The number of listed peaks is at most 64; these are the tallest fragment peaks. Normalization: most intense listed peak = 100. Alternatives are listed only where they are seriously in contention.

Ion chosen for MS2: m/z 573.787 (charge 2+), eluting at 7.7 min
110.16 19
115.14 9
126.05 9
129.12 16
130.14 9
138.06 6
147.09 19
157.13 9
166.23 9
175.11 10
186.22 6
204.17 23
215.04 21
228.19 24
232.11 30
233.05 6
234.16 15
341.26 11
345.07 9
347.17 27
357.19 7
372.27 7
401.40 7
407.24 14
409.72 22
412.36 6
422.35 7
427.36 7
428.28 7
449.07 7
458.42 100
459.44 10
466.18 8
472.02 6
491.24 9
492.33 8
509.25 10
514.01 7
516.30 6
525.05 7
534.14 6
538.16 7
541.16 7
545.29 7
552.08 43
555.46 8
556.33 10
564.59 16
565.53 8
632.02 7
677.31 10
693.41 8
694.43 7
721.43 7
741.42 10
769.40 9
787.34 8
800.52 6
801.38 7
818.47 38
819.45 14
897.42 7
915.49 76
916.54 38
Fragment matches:
175.11 → y1
428.28 → y4
915.49 → y8
818.47 → b7
409.72 → b7++
157.13 → y1-H2O
800.52 → b7-H2O
204.17 → a2
215.04 → b2-NH3 or y2-NH3
232.11 → y2 or b2
458.42 → y8++ or b8++
564.59 → parent-H2O++
819.45 → b7 iso1
916.54 → y8 iso1
Assignment: CKNNRCVPGR (confidence 0.80)
Observed mass: 1145.559 Da

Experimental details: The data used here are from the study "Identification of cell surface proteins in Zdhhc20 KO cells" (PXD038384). The sample was sourced from Mus musculus. Cell surface proteins biotinylated with Sulfo-NHS-SS-biotin and enriched, then digested; about 1 µg loaded on Evotips and separated on an Evosep One (15 cm column, 44 min) coupled to an Orbitrap Fusion Lumos, positive mode, with ion trap CID MS2. Sample conditions: material: pancreatic cancer cells; genotype: wild type (parental); extract: cell surface biotinylation enrichment. Digestion enzyme: trypsin. Instrument: Orbitrap Fusion Lumos; fragmentation: HCD. MS2 resolution: low (0.5 m/z tolerance).